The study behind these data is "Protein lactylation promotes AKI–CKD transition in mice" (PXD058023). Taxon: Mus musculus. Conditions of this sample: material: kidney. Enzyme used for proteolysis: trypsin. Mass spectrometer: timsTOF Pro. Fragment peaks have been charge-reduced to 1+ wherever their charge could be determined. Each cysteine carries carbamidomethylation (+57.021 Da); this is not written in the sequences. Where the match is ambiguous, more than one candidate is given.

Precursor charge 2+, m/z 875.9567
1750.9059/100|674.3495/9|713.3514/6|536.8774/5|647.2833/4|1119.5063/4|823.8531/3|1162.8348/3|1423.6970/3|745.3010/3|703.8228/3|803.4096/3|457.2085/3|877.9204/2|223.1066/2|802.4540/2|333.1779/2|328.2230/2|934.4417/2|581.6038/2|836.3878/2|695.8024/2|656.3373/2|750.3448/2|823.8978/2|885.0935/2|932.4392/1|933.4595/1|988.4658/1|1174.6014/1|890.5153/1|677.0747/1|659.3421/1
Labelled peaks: y3 = 333.1779; y6 = 674.3495; y7 = 802.4540; y12 = 1423.6970; b2 = 328.2230; b9 = 1174.6014; y6-H2O = 656.3373; y12-NH3^2+ = 703.8228; b7-NH3 = 932.4392; p = 1750.9059
Top candidate: LK[hydroxyisobutyryl]SYENQKPPFDAK (40%) or anything else (60%)
Precursor neutral mass: 1749.899 Da